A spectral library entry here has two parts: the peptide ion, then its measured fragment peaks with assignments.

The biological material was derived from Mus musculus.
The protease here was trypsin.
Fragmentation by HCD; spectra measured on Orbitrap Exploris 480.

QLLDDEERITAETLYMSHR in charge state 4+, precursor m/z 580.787
```text
170.141 : 5
175.119 : 14 y1
185.129 : 6
187.144 : 6
189.370 : 5
196.144 : 8
197.129 : 23
213.086 : 6
214.155 : 17 a2
224.140 : 7 b2-H2O
242.150 : 7 b2
265.628 : 7 y4 2+
267.115 : 8
270.126 : 5
312.179 : 5 y2
347.160 : 12 y5 2+
350.951 : 5
399.211 : 42 y3
403.703 : 7 y6 2+
454.224 : 6 y7 2+
465.117 : 4
530.249 : 63 y4
576.530 : 9 prec-NH3 4+
598.302 : 6 b10-H2O 2+
598.805 : 7 b10-H2O 2+ isotope
633.826 : 6 b11-H2O 2+
655.979 : 7
675.300 : 6 y5-H2O
682.362 : 6
693.314 : 100 y5
698.338 : 18 b12-H2O 2+
698.843 : 18 b12-H2O 2+ isotope
727.359 : 7
739.870 : 14
740.361 : 9
748.863 : 20 b13-H2O 2+
783.400 : 5
796.401 : 7
806.397 : 16 y6
834.709 : 6
907.449 : 10 y7
912.424 : 6
983.452 : 12 y16 2+
983.967 : 10
1059.473 : 11
1072.501 : 6
1116.491 : 7
1142.484 : 10
1160.514 : 11
1172.566 : 6
1273.589 : 11
```
Certainty: 99%

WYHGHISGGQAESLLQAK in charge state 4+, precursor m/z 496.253
```text
157.061 : 18
159.092 : 39 imm(W)
173.129 : 22
175.072 : 64
197.128 : 100
200.140 : 24 y2-H2O
203.066 : 27
214.155 : 46
218.150 : 37 y2
226.120 : 19
242.151 : 26
261.156 : 35
272.174 : 37
322.155 : 36 a2
323.671 : 30
324.171 : 39
328.198 : 31 y3-H2O
329.182 : 20 y3-NH3
335.676 : 29
346.211 : 28 y3
373.709 : 21
386.214 : 19 y7-NH3 2+
392.216 : 23
459.292 : 76 y4
463.717 : 26
472.229 : 69
489.947 : 45
494.309 : 42
498.231 : 31 b9 2+
498.726 : 27
506.741 : 84
509.274 : 18
511.267 : 19
523.286 : 34
528.773 : 58
533.284 : 82
548.265 : 23
562.259 : 75 b10 2+
568.770 : 27
572.378 : 40 y5
577.793 : 19
585.795 : 42
597.772 : 30 b11 2+
609.340 : 17
622.347 : 56
622.847 : 70
625.798 : 19
626.294 : 22
634.315 : 22
646.323 : 23
647.331 : 28
659.406 : 88 y6
670.341 : 93
681.299 : 25 b5
708.401 : 29
722.428 : 48
746.382 : 19
783.425 : 54
788.435 : 18
821.498 : 31
883.463 : 20
943.463 : 41
944.494 : 28
995.447 : 23 b9
```
Certainty: 99%

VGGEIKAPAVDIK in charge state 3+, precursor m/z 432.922
```text
136.076 : 69
143.117 : 20 int(AV-CO)
147.113 : 100 y1
157.097 : 23 b2
158.137 : 27
169.098 : 22 int(AP)
171.114 : 25 int(AV)
177.114 : 22
187.144 : 45
208.954 : 50
210.951 : 47
242.188 : 27 y2-H2O
244.094 : 55 int(GGE)
260.197 : 91 y2
383.195 : 40 int(PAVD)
415.252 : 35
425.262 : 24
556.315 : 39
582.325 : 28
599.343 : 58 y12 2+
637.341 : 22
642.381 : 72 y6
643.393 : 27
713.422 : 75 y7
714.404 : 26
822.166 : 22
841.516 : 41 y8
```
Certainty: 99%

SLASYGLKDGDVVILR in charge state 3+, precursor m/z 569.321
```text
159.092 : 16
173.128 : 100 a2
175.119 : 19 y1
183.113 : 10 b2-H2O
200.140 : 22
201.124 : 35 b2
204.081 : 13
210.125 : 7
215.049 : 15
228.134 : 10
232.076 : 29
272.163 : 9 b3
288.205 : 7 y2
311.172 : 12
329.184 : 10
379.167 : 9
386.710 : 20
424.348 : 8
443.751 : 8 y8 2+
447.231 : 8
463.233 : 7
471.773 : 8
491.773 : 38
500.361 : 10 y4
507.801 : 15 y9 2+
520.325 : 19
541.310 : 9
559.795 : 19
573.310 : 18
592.857 : 14 y11 2+
593.289 : 10
635.350 : 16
674.387 : 20 y12 2+
717.902 : 15 y13 2+
722.391 : 10
723.385 : 30
728.392 : 10
729.380 : 9
744.413 : 9 y14-H2O 2+
753.416 : 45 y14 2+
771.472 : 19 y7
772.416 : 30
773.407 : 14
885.494 : 12
886.503 : 45 y8
907.422 : 9
909.470 : 31
982.547 : 85
984.546 : 10
1014.596 : 31 y9
1145.602 : 13
1146.633 : 11
1258.725 : 9
```
Certainty: 99%